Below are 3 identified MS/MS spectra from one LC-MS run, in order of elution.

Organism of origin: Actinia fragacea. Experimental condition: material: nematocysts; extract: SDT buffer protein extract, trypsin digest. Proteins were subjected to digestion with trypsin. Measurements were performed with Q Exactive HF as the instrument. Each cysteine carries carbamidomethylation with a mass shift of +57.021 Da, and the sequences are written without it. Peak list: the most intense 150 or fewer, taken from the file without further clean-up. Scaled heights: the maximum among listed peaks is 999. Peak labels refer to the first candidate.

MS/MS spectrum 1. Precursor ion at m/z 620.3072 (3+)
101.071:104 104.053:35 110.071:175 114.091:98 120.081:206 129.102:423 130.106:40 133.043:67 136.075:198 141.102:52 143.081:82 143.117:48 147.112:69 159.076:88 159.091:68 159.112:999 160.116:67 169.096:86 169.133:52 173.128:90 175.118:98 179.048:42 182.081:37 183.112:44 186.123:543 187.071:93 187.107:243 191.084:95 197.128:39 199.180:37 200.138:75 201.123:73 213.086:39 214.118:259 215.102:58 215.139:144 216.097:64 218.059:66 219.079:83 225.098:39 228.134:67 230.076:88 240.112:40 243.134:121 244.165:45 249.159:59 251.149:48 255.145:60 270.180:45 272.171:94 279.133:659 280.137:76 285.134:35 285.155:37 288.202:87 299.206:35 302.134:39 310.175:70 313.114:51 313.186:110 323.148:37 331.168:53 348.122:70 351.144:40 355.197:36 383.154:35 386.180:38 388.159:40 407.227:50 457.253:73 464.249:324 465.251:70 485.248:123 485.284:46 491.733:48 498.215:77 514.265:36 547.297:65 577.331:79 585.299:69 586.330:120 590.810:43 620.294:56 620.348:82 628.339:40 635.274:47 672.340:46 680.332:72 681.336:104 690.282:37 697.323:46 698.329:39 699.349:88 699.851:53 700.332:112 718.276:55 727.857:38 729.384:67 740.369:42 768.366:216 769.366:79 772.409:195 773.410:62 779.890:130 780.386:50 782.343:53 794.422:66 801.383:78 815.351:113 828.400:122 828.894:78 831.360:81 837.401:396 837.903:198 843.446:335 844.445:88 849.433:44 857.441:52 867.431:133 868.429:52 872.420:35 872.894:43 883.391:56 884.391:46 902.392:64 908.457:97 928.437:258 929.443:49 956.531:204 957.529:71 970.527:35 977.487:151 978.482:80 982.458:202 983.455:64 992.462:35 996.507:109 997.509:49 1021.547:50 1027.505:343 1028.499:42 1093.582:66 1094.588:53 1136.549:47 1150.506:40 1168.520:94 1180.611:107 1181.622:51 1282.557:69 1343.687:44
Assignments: 182.081 -> y1 +Y | 279.133 -> y2 +P | 407.227 -> y3 +K | 464.249 -> y4 +G | 577.331 -> y5 +L | 992.462 -> y9 | 201.123 -> b2 +VT | 485.248 -> b4 +FH | 697.323 -> b6 +PD | 768.366 -> b7 +A | 867.431 -> b8 +V | 982.458 -> b9 +D | 491.733 -> b9^2+ | 1168.520 -> b11 +AD | 1282.557 -> b12 +N | 183.112 -> b2-H2O | 1150.506 -> b11-H2O | 173.128 -> a2 | 457.253 -> a4 | 740.369 -> a7 | 285.155 -> internal-NLG | 299.206 -> internal-LGK | 386.180 -> internal-TFH | 498.215 -> internal-PDAVD | 110.071 -> immonium H | 120.081 -> immonium F | 136.075 -> immonium Y | 280.137 -> y2 isotope | 465.251 -> y4 isotope | 698.329 -> b6 isotope | 769.366 -> b7 isotope | 868.429 -> b8 isotope | 983.455 -> b9 isotope
Top candidate: VTFHPDAVDADNLGKPY
Posterior probability: 0.99

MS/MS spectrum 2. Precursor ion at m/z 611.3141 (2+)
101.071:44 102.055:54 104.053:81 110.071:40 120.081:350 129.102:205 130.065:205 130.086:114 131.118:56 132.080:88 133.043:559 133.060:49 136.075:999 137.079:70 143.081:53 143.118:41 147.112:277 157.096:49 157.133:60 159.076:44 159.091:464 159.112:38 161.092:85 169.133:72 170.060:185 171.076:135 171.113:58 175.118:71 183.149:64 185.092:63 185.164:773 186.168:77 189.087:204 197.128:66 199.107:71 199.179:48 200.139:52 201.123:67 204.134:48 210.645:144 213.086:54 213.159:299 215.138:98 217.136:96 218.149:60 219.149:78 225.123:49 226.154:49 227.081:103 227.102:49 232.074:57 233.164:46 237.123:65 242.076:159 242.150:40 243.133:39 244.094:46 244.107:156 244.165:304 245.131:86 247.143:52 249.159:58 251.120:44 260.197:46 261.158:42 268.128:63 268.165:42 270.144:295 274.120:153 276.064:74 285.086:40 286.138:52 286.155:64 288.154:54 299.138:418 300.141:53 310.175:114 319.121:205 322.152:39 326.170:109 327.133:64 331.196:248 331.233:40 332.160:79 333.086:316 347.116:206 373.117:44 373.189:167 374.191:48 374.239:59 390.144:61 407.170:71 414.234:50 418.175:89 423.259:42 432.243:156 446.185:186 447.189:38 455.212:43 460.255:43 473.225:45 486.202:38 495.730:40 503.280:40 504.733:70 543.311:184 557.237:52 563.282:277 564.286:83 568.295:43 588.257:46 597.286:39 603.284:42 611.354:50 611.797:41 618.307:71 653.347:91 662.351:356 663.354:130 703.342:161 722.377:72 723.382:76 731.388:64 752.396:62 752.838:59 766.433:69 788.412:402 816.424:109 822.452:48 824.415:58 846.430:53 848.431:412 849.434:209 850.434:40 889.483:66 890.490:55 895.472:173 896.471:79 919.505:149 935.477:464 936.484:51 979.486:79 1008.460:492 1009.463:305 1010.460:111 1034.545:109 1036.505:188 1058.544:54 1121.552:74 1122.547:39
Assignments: 147.112 -> y1 +K | 244.165 -> y2 +P | 331.196 -> y3 +S | 432.243 -> y4 +T | 563.282 -> y5 +M | 662.351 -> y6 +V | 848.431 -> y7 +W | 1008.460 -> y8 +C | 504.733 -> y8^2+ | 1121.552 -> y9 +L | 213.159 -> b2 +VL | 373.189 -> b3 +C | 129.102 -> y1-H2O | 130.086 -> y1-NH3 | 226.154 -> y2-H2O | 414.234 -> y4-H2O | 495.730 -> y8-H2O^2+ | 185.164 -> a2 | 268.128 -> internal-TSP-H2O | 286.138 -> internal-TSP | 332.160 -> internal-VMT | 446.185 -> internal-CWV | 104.053 -> immonium M | 133.043 -> immonium C(cam) | 159.091 -> immonium W | 186.168 -> a2 isotope | 374.191 -> b3 isotope | 447.189 -> internal-CWV isotope | 564.286 -> y5 isotope | 663.354 -> y6 isotope | 849.434 -> y7 isotope | 850.434 -> y7 2nd isotope | 1009.463 -> y8 isotope | 1010.460 -> y8 2nd isotope | 1122.547 -> y9 isotope
Top candidate: VLCWVMTSPK selected as M+1
Posterior probability: 0.99

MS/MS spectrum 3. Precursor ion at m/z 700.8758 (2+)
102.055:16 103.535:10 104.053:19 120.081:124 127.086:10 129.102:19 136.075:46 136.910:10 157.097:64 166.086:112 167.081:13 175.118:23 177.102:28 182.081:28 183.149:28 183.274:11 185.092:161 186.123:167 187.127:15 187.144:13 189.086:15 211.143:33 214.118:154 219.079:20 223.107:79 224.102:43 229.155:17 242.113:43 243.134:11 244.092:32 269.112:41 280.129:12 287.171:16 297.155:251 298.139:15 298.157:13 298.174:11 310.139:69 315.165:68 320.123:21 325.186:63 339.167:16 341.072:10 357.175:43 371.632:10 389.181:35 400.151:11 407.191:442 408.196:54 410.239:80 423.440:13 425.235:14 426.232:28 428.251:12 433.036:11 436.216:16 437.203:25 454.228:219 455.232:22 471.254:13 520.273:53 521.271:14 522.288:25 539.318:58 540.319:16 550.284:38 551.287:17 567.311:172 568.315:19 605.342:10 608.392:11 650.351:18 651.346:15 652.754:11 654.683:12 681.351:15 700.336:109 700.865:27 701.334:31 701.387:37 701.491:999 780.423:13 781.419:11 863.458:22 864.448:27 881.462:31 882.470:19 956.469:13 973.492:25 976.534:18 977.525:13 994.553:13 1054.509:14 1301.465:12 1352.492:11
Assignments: 166.086 -> y1 +F | 223.107 -> y2 +G | 310.139 -> y3 +S | 407.191 -> y4 +P | 520.273 -> y5 +L | 973.492 -> y9 | 214.118 -> b2 +NV | 315.165 -> b3 +T | 428.251 -> b4 +L | 881.462 -> b8 | 994.553 -> b9 +L | 389.181 -> y4-H2O | 956.469 -> y9-NH3 | 297.155 -> b3-H2O | 298.139 -> b3-NH3 | 410.239 -> b4-H2O | 863.458 -> b8-H2O | 864.448 -> b8-NH3 | 976.534 -> b9-H2O | 977.525 -> b9-NH3 | 186.123 -> a2 | 287.171 -> a3 | 157.097 -> internal-PS-CO | 167.081 -> internal-PS-H2O | 183.149 -> internal-LP-CO | 185.092 -> internal-PS | 211.143 -> internal-LP | 224.102 -> internal-PSG-H2O | 242.113 -> internal-PSG | 243.134 -> internal-EL | 244.092 -> internal-NE | 298.174 -> internal-LPS | 325.186 -> internal-PLN | 339.167 -> internal-LNE-H2O | 357.175 -> internal-LNE | 454.228 -> internal-PLNE | 567.311 -> internal-PLNEL | 102.055 -> immonium E | 120.081 -> immonium F | 187.127 -> a2 isotope | 298.157 -> b3-H2O isotope | 408.196 -> y4 isotope | 455.232 -> internal-PLNE isotope | 521.271 -> y5 isotope | 568.315 -> internal-PLNEL isotope | 882.470 -> b8 isotope
Top candidate: NVTLPLNELPSGF
Posterior probability: 0.99